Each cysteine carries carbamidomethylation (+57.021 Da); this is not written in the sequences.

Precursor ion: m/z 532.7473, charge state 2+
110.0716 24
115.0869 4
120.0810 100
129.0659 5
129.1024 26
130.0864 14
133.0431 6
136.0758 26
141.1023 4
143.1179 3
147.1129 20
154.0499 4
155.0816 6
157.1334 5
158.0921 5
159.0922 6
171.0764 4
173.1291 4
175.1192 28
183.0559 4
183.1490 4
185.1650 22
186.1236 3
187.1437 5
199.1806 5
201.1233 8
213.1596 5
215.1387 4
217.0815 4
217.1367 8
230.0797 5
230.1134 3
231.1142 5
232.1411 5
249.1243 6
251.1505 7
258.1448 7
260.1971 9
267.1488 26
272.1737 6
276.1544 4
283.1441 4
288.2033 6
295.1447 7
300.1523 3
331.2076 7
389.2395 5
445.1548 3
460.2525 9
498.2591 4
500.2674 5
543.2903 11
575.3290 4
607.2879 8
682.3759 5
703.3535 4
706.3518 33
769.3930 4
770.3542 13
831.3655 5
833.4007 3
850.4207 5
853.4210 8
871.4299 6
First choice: FFYM(ox)EVGR
ID confidence: 99%
Calculated mass: 1063.4797 Da; Error: +0.3 ppm; Bond coverage: 6 of 7; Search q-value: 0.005; Precursor neutral mass: 1063.480 Da
Assignments:
* 175.1192 = y1 +R
* 232.1411 = y2 +G
* 331.2076 = y3 +V
* 460.2525 = y4 +E
* 607.2879 = y5 +M(ox)
* 770.3542 = y6 +Y
* 295.1447 = b2 +FF
* 158.0921 = y1-NH3
* 543.2903 = y5-CH4SO
* 706.3518 = y6-CH4SO
* 853.4210 = y7-CH4SO
* 267.1488 = a2
* 120.0810 = imm. F
* 136.0758 = imm. Y

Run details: Organisms in this study: Spodoptera frugiperda and Trichoplusia ni. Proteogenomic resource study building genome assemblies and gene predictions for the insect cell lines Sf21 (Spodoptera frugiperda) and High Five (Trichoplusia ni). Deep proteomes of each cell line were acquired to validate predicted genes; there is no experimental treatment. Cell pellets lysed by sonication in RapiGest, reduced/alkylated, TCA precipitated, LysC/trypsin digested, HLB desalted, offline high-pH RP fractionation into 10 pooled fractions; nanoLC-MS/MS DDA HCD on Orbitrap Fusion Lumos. The sample: strain: Sf21; material: cells; extract: tryptic peptides, high pH reversed-phase prefractionated; method: MaxQuant Andromeda peak list, HCD FTMS. The protease here was trypsin. Note that fragments of known charge are reported as if singly charged.